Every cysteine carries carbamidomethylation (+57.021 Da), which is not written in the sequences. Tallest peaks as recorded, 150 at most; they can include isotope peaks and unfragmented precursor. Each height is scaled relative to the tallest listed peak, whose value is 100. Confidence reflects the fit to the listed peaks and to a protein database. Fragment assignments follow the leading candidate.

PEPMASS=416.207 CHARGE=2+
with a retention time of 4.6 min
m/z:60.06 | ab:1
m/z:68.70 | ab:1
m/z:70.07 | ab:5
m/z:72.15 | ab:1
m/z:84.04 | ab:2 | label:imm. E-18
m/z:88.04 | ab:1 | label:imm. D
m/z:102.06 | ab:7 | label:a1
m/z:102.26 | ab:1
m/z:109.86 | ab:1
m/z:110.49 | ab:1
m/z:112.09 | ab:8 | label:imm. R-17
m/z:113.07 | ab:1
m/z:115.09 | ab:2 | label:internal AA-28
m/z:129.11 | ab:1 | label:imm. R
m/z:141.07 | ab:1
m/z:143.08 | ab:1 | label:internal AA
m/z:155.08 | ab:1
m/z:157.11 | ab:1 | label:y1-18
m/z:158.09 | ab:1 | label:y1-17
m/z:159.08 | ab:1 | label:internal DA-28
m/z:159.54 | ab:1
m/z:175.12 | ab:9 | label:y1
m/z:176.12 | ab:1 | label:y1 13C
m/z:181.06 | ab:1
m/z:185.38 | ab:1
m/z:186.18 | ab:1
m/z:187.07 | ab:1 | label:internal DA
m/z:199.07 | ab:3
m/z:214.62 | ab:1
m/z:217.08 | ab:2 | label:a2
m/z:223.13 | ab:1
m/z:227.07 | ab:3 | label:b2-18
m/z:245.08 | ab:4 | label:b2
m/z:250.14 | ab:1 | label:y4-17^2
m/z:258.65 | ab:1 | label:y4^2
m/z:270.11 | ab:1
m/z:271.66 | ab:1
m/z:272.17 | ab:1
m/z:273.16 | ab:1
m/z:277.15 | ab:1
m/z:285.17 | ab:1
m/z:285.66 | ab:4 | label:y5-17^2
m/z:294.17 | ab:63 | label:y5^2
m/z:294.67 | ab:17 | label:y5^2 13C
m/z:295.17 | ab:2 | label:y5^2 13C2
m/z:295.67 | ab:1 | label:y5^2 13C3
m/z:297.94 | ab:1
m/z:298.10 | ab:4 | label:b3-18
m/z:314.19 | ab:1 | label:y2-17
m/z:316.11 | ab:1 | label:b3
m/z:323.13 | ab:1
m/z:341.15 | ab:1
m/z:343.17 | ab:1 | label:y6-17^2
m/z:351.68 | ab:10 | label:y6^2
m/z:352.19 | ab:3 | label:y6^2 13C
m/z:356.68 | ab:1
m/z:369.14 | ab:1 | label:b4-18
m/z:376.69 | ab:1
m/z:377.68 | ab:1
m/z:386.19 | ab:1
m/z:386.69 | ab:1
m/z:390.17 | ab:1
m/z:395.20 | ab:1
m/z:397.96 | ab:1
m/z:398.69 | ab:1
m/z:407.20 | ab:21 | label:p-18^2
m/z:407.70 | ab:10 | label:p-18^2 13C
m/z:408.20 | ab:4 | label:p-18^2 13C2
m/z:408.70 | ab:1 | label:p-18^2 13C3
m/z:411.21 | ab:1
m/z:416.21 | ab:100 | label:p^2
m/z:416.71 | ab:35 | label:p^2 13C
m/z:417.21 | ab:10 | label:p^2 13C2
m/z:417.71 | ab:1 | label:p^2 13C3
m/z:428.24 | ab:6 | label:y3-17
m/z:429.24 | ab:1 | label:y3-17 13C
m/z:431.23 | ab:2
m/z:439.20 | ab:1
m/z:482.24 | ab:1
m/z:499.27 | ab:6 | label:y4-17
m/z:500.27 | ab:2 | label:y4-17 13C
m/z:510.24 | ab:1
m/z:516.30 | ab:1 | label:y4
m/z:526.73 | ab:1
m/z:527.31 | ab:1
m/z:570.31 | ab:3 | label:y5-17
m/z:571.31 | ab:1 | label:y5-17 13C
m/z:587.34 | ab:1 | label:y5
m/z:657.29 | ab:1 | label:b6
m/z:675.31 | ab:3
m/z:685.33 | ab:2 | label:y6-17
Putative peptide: EDAANRR (prob. 0.80)

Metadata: Organism: Mus musculus. CSF (20 µL) enriched with PreOmics ENRICH-iST kit, trypsin digestion, desalting; EASY-nLC 1000 C18 column, 100 min gradient, Q Exactive data-dependent acquisition, label-free. Conditions of this sample: material: cerebrospinal fluid; extract: ENRICH-iST bead enrichment. Proteolytic enzyme: trypsin. Data acquired on Q Exactive.